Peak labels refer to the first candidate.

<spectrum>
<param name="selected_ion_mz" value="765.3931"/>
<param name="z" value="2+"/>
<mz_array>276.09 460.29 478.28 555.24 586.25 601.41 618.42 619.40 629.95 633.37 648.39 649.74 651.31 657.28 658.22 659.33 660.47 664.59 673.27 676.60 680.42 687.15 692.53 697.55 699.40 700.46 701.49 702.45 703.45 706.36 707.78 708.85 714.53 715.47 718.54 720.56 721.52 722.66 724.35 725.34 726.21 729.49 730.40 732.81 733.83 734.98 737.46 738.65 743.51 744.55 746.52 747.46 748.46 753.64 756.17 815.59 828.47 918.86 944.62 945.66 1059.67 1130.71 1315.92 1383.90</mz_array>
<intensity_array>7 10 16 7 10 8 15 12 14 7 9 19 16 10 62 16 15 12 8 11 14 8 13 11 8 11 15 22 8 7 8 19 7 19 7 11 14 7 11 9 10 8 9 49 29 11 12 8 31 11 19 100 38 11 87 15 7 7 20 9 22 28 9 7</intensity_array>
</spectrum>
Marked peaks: 276.09 [y2+], 460.29 [y4+], 702.45 [y6+], 815.59 [y7+], 944.62 [y8+], 1059.67 [y9+], 1130.71 [y10+], 629.95 [y11++], 658.22 [y12++], 586.25 [b6+], 715.47 [b7+], 828.47 [b8+], 1383.90 [b13+], 756.17 [prec-H2O++], 703.45 [y6+ M+1], 945.66 [y8+ M+1]
ID: LTGQADELNQALEK, probability 99%
PTMs: none
Molecular formula: C64H108N18O25
Monoisotopic mass: 1528.7733 Da
Intensity explained: 32%
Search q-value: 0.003
Order not shown by the fragments: L1-T2, N9-Q10, A11-L12

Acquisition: Sample conditions: organism: Homo sapiens; material: ancient dental calculus; protein fraction: soluble. Protein cleavage by trypsin. The fragment scans are low resolution (about ±0.5 m/z).